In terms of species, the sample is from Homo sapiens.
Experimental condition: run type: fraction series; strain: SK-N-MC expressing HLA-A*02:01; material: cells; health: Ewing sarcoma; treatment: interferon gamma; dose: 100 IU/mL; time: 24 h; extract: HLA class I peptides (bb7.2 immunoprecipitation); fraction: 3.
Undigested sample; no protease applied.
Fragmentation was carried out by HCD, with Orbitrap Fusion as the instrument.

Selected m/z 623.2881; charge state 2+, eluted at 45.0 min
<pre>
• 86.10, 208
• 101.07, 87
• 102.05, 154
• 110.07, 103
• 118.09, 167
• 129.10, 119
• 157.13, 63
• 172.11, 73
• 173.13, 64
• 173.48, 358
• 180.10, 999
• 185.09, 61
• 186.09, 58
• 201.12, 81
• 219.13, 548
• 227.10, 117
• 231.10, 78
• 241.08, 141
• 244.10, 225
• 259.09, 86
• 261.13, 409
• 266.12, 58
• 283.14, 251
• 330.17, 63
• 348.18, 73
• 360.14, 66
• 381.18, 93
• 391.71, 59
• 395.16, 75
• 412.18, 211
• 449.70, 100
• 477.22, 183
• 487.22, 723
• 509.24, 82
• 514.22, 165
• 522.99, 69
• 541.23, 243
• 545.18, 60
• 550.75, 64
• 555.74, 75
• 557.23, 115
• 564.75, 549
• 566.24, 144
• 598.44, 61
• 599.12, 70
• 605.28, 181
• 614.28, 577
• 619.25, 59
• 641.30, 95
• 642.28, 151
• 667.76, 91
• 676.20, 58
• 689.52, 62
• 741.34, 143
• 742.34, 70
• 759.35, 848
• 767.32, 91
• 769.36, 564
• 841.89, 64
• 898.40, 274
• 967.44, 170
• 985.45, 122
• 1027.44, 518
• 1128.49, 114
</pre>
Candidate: IM(ox)PEPGQEETV [99%]
Modified residues: oxidation on M2; Elemental formula: C52H84N12O21S; Calculated monoisotopic mass: 1244.5595 Da; Precursor mass error: +1.7 ppm; From protein: Thyroid receptor-interacting protein 6 (TRIP6, Q15654); Protein positions: 406-416
Peak identities:
- immonium L/I, 86.10
- immonium Q, 101.07
- immonium E, 102.05
- y1, 118.09
- internal GQ, 186.09
- y2-H2O, 201.12
- y2, 219.13
- internal PE, 227.10
- internal ET, 231.10
- internal EE-H2O, 241.08
- internal EE, 259.09
- b2, 261.13
- internal PGQ, 283.14
- y3-H2O, 330.17
- y3, 348.18
- internal EET, 360.14
- internal PEPG, 381.18
- internal EPGQ, 412.18
- y4, 477.22
- b4, 487.22
- internal PEPGQ, 509.24
- internal PGQEE, 541.23
- y5, 605.28
- precursor-H2O 2+, 614.28
- b6, 641.30
- internal PGQEET, 642.28
- y7-H2O, 741.34
- y7, 759.35
- b7, 769.36
- b8, 898.40
- y9-H2O, 967.44
- y9, 985.45
- b9, 1027.44
- b10, 1128.49